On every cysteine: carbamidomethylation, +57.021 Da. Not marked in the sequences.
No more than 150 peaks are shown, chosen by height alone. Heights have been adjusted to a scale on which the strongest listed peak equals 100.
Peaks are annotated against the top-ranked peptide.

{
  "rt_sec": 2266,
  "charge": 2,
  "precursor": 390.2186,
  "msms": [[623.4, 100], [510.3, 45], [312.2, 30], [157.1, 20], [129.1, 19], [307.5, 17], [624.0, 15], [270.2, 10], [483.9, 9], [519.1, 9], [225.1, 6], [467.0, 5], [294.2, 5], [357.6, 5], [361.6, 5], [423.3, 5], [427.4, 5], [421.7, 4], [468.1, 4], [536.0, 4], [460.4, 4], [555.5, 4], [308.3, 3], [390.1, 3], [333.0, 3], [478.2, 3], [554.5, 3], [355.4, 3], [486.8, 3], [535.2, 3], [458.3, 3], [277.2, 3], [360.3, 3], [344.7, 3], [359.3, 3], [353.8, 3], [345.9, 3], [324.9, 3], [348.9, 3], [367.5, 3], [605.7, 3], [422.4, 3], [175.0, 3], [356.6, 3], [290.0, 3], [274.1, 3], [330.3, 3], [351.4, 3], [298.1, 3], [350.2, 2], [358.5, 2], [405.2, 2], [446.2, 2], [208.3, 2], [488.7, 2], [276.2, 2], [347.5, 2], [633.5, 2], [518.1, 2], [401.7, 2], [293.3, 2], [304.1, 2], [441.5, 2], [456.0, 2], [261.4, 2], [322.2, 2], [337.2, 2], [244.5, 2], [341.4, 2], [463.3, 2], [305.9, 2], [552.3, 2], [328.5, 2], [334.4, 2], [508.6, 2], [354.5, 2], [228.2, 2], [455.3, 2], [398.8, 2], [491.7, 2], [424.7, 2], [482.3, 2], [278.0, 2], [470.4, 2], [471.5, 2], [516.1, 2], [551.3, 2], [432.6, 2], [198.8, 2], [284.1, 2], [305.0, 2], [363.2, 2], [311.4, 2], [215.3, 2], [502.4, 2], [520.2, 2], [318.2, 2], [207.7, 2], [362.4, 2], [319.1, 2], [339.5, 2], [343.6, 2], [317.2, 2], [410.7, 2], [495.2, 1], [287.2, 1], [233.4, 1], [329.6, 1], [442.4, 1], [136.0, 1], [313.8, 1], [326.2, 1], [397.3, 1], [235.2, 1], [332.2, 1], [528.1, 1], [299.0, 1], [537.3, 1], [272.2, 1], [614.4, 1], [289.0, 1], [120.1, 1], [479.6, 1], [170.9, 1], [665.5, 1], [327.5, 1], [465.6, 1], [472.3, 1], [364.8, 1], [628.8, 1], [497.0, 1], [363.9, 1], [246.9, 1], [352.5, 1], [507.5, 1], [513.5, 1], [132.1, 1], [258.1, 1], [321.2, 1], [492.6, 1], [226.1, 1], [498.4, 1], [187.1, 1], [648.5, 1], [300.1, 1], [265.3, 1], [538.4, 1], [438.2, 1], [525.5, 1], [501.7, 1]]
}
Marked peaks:
  294.2 y2
  423.3 y3
  510.3 y4
  623.4 y5
  312.2 y5^2
  157.1 b2
  270.2 b3
  277.2 y2-NH3
  405.2 y3-H2O
  129.1 a2 or y1-H2O
Candidates, best first:
* GVLSEFK, probability 99%
Molecular formula: C36H58N8O11; Precursor error: +0.2 ppm; Backbone bonds with an ion: 4 of 6; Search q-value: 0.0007; Organism: Mus musculus; Neutral mass: 778.423 Da; Stretches of unproven order: G1-V2, F6-K7

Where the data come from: Cleavage enzyme: trypsin. Fragment m/z values are accurate only to about 0.5.